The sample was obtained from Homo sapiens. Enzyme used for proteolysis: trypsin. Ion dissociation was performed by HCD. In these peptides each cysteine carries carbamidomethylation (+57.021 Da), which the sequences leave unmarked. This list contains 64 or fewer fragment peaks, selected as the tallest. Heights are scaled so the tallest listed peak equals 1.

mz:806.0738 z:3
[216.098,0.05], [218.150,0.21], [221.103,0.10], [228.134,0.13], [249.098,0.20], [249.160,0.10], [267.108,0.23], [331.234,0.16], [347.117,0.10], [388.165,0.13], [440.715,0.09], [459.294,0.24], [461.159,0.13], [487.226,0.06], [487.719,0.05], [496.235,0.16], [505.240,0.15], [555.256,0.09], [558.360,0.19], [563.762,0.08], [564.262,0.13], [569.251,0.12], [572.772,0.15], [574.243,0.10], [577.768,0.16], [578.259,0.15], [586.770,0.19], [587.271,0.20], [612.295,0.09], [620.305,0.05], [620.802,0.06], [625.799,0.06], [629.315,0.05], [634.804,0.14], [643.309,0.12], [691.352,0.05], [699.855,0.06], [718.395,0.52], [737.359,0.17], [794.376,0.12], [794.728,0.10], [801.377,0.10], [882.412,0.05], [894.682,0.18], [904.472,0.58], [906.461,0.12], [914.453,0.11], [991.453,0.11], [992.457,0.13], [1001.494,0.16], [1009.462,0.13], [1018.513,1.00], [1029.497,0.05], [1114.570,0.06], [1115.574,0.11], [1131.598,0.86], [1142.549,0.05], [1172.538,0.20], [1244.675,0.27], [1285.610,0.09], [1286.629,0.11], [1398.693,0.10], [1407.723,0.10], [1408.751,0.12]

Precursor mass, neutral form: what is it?
(m/z − 1.00728) × 3 = 2415.200 Da.

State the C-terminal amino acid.
Lysine, symbol K.

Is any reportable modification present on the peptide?
Modifications to report: none.

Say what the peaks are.
216.098 is int SQ, 218.150 is y2, 228.134 is int NI, 249.098 is b2-H2O, 267.108 is b2, 331.234 is y3, 347.117 is int WC, 388.165 is int CVQ, 459.294 is y4, 461.159 is int NWC, 496.235 is b9-H2O^2+, 505.240 is b9^2+, 558.360 is y5, 574.243 is int LNWC, 577.768 is b10-H2O^2+, 578.259 is b10-NH3^2+, 586.770 is b10^2+, 587.271 is b10^2+ isotope, 634.804 is b11-NH3^2+, 643.309 is b11^2+, 691.352 is b12-NH3^2+, 699.855 is b12^2+, 718.395 is y6, 737.359 is b6, 794.376 is b7, 904.472 is y7, 991.453 is b9-H2O, 992.457 is b9-NH3, 1001.494 is y8-NH3, 1009.462 is b9, 1018.513 is y8, 1114.570 is y9-NH3, 1131.598 is y9, 1172.538 is b10, 1244.675 is y10, 1285.610 is b11, 1398.693 is b12, 1407.723 is y11

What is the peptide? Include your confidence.
1. EHKDNIGSQYLLNWCVQIAK (prob. 99%)

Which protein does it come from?
Epidermal growth factor receptor (EGFR, P00533), residues 804 to 823.

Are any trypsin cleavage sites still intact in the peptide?
The number of missed sites is 1: after K3.

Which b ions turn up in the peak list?
b2, b6, b7, b9, b10, b11 and b12.

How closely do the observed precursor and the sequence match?
Calculated m/z: 806.0741; error: -0.4 ppm.